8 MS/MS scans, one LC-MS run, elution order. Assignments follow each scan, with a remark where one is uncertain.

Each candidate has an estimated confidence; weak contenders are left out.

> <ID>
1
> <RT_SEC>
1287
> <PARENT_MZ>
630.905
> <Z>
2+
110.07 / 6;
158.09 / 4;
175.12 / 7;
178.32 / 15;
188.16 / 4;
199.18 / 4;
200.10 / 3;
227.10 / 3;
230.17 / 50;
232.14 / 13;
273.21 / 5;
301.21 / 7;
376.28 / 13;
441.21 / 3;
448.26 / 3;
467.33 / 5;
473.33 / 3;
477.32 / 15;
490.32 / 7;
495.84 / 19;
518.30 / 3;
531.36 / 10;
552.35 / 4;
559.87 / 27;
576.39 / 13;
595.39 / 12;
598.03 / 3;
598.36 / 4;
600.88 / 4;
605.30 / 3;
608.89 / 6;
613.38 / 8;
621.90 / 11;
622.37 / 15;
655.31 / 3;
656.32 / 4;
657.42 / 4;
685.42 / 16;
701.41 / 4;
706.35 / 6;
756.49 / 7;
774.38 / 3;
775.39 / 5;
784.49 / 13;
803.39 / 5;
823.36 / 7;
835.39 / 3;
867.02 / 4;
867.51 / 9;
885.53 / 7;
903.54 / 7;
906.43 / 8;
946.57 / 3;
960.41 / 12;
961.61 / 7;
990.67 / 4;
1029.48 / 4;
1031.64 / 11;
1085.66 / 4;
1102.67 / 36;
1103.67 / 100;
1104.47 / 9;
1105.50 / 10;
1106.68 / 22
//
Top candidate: AAGAGK(tmt)VTK(tmt) - 99%
Mods: a TMT 6/10/11-plex tag on K6 and a TMT 6/10/11-plex tag on K9
Measured neutral mass: 1259.795 Da
Peak assignments:
b3 200.10
intact tag 230.17
y1 376.28
y4 2+ 467.33
y2 477.32
y5 2+ 495.84
y6 2+ 531.36
y7 2+ 559.87
y3 576.39
y8 2+ 595.39
p-H2O 2+ 621.90
a6 657.42
b6 685.42
a7 756.49
b7 784.49
b8 885.53
y5 990.67

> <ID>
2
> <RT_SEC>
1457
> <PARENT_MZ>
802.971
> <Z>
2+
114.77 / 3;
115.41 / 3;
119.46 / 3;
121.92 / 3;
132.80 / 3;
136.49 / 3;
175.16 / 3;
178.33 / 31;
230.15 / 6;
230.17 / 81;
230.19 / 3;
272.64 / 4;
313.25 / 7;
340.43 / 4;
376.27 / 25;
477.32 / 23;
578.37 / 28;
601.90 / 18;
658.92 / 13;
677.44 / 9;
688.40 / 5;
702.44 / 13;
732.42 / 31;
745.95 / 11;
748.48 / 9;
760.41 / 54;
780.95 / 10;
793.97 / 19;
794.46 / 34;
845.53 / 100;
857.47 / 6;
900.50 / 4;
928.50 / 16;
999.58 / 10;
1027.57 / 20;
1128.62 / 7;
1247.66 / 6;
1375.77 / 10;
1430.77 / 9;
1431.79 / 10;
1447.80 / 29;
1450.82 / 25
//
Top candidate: NSSNK(tmt)PAVTTK(tmt) - 99%
Mods: a TMT 6/10/11-plex tag on K5 and a TMT 6/10/11-plex tag on K11
Organism: Homo sapiens
Measured neutral mass: 1603.927 Da
Peak assignments:
intact tag 230.17
y1 376.27
y2 477.32
y3 578.37
y7 2+ 601.90
y8 2+ 658.92
y4 677.44
y9 2+ 702.44
a5 732.42
y10 2+ 745.95
y5 748.48
b5 760.41
p-H2O 2+ 793.97
p-NH3 2+ 794.46
y6 845.53
b6 857.47
b7 928.50
a8 999.58
b8 1027.57
b9 1128.62

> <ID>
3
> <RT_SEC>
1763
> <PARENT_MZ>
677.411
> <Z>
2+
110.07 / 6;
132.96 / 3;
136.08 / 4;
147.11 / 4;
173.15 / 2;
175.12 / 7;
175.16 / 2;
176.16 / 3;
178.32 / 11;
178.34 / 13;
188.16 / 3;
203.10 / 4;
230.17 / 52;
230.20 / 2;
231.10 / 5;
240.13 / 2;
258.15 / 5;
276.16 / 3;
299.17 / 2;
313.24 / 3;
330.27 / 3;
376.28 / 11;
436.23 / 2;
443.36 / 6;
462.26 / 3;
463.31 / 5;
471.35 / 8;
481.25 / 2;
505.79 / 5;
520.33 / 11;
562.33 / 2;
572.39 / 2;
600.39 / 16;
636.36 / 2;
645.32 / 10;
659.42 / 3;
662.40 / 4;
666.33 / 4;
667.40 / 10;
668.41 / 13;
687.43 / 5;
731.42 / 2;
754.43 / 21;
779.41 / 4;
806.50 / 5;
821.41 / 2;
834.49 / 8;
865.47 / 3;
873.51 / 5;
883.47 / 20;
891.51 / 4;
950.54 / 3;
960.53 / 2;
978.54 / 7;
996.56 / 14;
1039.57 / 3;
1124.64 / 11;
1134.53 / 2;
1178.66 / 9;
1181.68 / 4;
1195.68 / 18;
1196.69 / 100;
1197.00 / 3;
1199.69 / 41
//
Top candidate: K(tmt)IESFGSK(tmt) - 55%; (tmt)-KIESFGSK(tmt) - 45%
Same sequence; the site is what is uncertain.
Organism: Homo sapiens
Measured neutral mass: 1352.807 Da
Peak assignments under the best match:
intact tag 230.17
a1 330.27
y1 376.28
a2 443.36
y2 463.31
b2 471.35
y3 520.33
a3 572.39
b3 600.39
y4 667.40
p-H2O 2+ 668.41
b4 687.43
y5 754.43
a5 806.50
b5 834.49
b6-H2O 873.51
y6 883.47
b6 891.51
b7-H2O 960.53
y7 996.56

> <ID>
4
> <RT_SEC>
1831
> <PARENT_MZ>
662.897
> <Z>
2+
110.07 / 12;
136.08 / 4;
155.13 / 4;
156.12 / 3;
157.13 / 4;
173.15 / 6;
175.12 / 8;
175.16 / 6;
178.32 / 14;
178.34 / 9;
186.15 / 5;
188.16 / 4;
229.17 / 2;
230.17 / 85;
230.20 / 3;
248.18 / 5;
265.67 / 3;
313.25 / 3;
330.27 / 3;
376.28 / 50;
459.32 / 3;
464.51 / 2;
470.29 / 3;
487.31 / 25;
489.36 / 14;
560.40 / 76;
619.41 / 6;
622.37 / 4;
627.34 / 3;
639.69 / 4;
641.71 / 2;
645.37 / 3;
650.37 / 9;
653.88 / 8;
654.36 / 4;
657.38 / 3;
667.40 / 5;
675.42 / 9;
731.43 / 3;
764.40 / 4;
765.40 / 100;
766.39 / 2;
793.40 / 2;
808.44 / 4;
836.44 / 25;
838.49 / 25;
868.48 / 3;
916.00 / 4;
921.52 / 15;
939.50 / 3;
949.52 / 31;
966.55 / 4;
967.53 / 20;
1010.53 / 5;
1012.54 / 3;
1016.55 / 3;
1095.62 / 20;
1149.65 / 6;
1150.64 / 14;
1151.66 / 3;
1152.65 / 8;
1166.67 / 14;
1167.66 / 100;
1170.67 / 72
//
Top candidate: K(tmt)EYDALK(tmt) - 50%; (tmt)-KEYDALK(tmt) - 40%
Same sequence; the site is what is uncertain.
Organism: Homo sapiens
Measured neutral mass: 1323.779 Da
Peak assignments under the best match:
Y immonium 136.08
intact tag 230.17
a1 330.27
y1 376.28
a2 459.32
b2 487.31
y2 489.36
y3 560.40
a3 622.37
b3 650.37
y4 675.42
b4 765.40
a5 808.44
b5 836.44
y5 838.49
a6 921.52
b6 949.52
y6 967.53

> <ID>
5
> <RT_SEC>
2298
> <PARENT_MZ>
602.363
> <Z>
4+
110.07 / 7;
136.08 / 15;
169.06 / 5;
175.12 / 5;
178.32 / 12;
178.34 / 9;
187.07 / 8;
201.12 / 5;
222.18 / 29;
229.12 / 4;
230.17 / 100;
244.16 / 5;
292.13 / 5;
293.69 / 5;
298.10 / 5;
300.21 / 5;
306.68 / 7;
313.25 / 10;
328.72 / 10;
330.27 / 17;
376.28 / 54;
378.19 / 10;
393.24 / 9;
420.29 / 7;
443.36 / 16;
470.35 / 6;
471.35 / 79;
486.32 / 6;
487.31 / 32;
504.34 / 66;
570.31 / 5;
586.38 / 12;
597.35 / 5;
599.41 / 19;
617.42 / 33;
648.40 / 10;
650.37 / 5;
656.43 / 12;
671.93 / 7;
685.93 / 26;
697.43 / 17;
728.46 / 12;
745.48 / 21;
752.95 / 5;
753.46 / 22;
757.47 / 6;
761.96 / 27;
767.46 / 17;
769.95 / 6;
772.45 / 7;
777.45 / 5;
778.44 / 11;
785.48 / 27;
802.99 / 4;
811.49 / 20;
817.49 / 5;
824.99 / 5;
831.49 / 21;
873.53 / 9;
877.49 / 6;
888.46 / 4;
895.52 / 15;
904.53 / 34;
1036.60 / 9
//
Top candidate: K(tmt)LQGEVEK(tmt)YQQLQK(tmt) - 99%
Mods: a TMT 6/10/11-plex tag on K1, a TMT 6/10/11-plex tag on K8 and a TMT 6/10/11-plex tag on K14
Organism: Homo sapiens
Measured neutral mass: 2405.423 Da
Peak assignments:
Y immonium 136.08
internal GE-H2O 169.06
internal GE 187.07
internal EV-CO 201.12
internal EV 229.12
intact tag 230.17
y2-NH3 2+ 244.16
internal YQ 292.13
b3 2+ 300.21
b4 2+ 328.72
a1 330.27
y1 376.28
b5 2+ 393.24
a2 443.36
b2 471.35
y2-NH3 487.31
y2 504.34
internal VEK(tmt) 586.38
b11 3+ 597.35
b3 599.41
y3 617.42
internal EK(tmt)Y 650.37
b4 656.43
b8 2+ 685.93
y7 2+ 697.43
y4-NH3 728.46
y4 745.48
y8-H2O 2+ 752.95
y8 2+ 761.96
b9 2+ 767.46
internal K(tmt)YQQ 777.45
internal EK(tmt)YQ 778.44
b5 785.48
y9-NH3 2+ 802.99
y9 2+ 811.49
b10 2+ 831.49
b11 2+ 895.52
y11 2+ 904.53
y6 1036.60

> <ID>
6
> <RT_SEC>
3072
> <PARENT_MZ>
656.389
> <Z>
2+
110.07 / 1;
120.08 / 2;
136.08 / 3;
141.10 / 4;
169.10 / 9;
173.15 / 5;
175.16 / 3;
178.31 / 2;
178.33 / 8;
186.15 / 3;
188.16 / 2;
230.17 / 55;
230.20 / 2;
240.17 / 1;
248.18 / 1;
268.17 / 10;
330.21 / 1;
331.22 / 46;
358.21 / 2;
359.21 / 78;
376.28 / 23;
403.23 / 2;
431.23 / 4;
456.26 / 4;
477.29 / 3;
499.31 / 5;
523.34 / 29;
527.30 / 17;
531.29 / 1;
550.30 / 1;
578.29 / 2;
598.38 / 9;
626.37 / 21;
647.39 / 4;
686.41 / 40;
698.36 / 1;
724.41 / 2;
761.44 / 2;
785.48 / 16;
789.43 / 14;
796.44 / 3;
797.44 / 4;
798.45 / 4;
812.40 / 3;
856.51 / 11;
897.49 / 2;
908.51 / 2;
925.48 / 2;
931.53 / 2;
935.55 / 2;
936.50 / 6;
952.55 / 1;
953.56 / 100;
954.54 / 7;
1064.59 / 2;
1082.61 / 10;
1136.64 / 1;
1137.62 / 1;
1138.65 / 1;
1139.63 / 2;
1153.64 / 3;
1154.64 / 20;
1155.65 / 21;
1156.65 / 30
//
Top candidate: (tmt)-EPAVYFK(tmt) - 99%
Mods: a TMT 6/10/11-plex tag on the N-terminus and a TMT 6/10/11-plex tag on K7
Organism: Homo sapiens
Measured neutral mass: 1310.763 Da
Peak assignments:
F immonium 120.08
Y immonium 136.08
internal PA-CO 141.10
internal PA 169.10
intact tag 230.17
internal PAV 268.17
a1 331.22
b1 359.21
y1 376.28
internal PAVY 431.23
b2 456.26
y6 2+ 477.29
a3 499.31
y2 523.34
b3 527.30
internal PAVYF 578.29
a4 598.38
b4 626.37
p-H2O 2+ 647.39
y3 686.41
a5 761.44
y4 785.48
b5 789.43
y5 856.51
a6 908.51
b6 936.50
y6 953.56

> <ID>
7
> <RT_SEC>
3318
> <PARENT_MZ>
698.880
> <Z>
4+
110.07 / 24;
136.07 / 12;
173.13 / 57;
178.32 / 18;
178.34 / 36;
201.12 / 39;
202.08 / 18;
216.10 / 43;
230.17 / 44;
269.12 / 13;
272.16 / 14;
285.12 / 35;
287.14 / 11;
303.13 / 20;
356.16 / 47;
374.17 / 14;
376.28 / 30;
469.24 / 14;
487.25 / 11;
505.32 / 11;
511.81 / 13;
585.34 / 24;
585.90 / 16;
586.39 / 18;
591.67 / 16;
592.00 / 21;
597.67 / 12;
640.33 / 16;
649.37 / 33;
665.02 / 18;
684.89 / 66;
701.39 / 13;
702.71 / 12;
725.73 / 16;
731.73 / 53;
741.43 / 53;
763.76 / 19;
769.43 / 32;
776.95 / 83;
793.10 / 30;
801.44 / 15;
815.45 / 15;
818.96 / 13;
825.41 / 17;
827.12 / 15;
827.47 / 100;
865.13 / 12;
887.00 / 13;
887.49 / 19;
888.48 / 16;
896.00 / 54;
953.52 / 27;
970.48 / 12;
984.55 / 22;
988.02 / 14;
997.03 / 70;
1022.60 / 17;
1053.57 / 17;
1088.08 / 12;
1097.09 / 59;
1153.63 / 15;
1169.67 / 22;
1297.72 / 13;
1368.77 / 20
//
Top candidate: ISNTAISISDHTALAQFC(cam)K(tmt)EK(tmt) - 99%
Mods: carbamidomethylation on C18, a TMT 6/10/11-plex tag on K19 and a TMT 6/10/11-plex tag on K21
Organism: Homo sapiens
Measured neutral mass: 2791.491 Da
Peak assignments:
H immonium 110.07
a2 173.13
b2 201.12
internal SN 202.08
internal NT 216.10
intact tag 230.17
internal NTA-H2O 269.12
internal AIS 272.16
internal SNT-H2O 285.12
internal NTA 287.14
internal SNT 303.13
internal SNTA 374.17
y1 376.28
b5-H2O 469.24
b5 487.25
y2 505.32
y4 2+ 511.81
y5 2+ 585.34
y11 3+ 597.67
y6 2+ 649.37
y13 3+ 665.02
y7 2+ 684.89
y14 3+ 702.71
y15 3+ 731.73
y8 2+ 741.43
y16 3+ 769.43
y9 2+ 776.95
y17 3+ 793.10
y10-NH3 2+ 818.96
y10 2+ 827.47
y11-H2O 2+ 887.00
y11-H2O 2+ isotope 887.49
y11 2+ 896.00
y12 2+ 953.52
y13-H2O 2+ 988.02
y13 2+ 997.03
y4 1022.60
y14 2+ 1053.57
y15-H2O 2+ 1088.08
y15 2+ 1097.09
y16 2+ 1153.63
y5 1169.67
y7 1368.77

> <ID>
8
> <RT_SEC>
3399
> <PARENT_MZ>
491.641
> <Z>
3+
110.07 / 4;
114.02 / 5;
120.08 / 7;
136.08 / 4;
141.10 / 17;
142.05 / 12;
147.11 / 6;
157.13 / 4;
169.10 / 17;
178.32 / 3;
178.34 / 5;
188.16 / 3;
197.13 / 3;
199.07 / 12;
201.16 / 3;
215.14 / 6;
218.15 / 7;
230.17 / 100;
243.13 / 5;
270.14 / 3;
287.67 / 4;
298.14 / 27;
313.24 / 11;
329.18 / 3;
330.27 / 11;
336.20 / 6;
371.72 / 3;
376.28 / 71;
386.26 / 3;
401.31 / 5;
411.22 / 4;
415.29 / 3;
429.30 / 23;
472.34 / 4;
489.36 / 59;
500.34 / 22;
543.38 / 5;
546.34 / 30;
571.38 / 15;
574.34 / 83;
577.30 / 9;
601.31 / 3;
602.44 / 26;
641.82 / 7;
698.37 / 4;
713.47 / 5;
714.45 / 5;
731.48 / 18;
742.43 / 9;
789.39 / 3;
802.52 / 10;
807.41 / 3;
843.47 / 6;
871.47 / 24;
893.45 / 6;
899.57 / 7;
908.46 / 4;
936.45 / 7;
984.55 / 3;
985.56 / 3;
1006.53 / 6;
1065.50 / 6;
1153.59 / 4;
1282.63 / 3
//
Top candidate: (tmt)-SGK(lac)PAELLK(tmt) - 75%; none of these - 25%
Measured neutral mass: 1471.901 Da
Peak assignments:
internal PA-CO 141.10
internal PA 169.10
internal EL-CO 215.14
intact tag 230.17
internal EL 243.13
b3 2+ 287.67
internal PAE 298.14
b4 2+ 336.20
b5 2+ 371.72
y1 376.28
internal PAEL 411.22
y2 489.36
a3 546.34
b3 574.34
y3 602.44
y4-H2O 713.47
y4 731.48
b5 742.43
y5 802.52
a6 843.47
b6 871.47
y6 899.57
b7 984.55
b7 isotope 985.56

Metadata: The sample was obtained from Homo sapiens. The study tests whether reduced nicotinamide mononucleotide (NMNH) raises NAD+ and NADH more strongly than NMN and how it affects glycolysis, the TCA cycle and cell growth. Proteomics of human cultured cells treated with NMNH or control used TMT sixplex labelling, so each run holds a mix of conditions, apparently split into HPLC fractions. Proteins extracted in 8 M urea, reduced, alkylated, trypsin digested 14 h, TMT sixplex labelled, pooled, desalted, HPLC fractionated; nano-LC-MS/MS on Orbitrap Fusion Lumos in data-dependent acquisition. Protease used: trypsin. The fragmentation method was HCD, and the measurements were made on Orbitrap Fusion Lumos.